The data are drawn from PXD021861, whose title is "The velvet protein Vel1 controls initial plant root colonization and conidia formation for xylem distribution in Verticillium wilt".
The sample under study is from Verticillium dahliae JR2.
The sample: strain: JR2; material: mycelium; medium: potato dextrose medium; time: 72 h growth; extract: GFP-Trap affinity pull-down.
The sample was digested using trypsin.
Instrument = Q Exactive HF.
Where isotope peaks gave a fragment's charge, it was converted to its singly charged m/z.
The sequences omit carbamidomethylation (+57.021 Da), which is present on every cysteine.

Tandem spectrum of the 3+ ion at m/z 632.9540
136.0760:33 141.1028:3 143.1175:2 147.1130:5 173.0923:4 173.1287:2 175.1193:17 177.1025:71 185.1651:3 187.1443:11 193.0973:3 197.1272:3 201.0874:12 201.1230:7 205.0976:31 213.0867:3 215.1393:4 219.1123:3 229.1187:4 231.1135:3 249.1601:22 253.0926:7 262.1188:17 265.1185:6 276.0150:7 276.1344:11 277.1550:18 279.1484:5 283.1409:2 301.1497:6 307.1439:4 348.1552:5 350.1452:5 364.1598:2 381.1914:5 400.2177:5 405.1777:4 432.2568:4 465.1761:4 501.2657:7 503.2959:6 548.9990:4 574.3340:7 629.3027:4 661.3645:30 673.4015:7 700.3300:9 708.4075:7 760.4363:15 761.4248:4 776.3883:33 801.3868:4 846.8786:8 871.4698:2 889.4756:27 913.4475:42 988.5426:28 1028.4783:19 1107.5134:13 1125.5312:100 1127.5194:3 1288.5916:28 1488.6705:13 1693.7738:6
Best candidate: GFGFAEYPDHDSAASAVR, probability 99%
Chemical formula: C84H117N23O28; Calculated monoisotopic mass: 1895.8438 Da; Precursor error: -1.9 ppm; Bond coverage: 13 of 17; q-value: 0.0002; Neutral mass: 1895.840 Da; Order not shown by the fragments: G1-F2, A5-E6, S15-V17
Matched peaks:
136.0760,imm. Y
173.0923,internal AE-CO
175.1193,y1
177.1025,a2
201.0874,internal AE
205.0976,b2
213.0867,internal PD
219.1123,internal FA
253.0926,internal DH
262.1188,b3
276.1344,internal GFA
301.1497,internal AASA
348.1552,internal FAE
350.1452,internal PDH
405.1777,internal GFAE
432.2568,y4
465.1761,internal PDHD
503.2959,y5
574.3340,y6
661.3645,y7
776.3883,y8
846.8786,y16^2
913.4475,y9
1028.4783,y10
1107.5134,y11-H2O
1125.5312,y11
1288.5916,y12
1488.6705,y14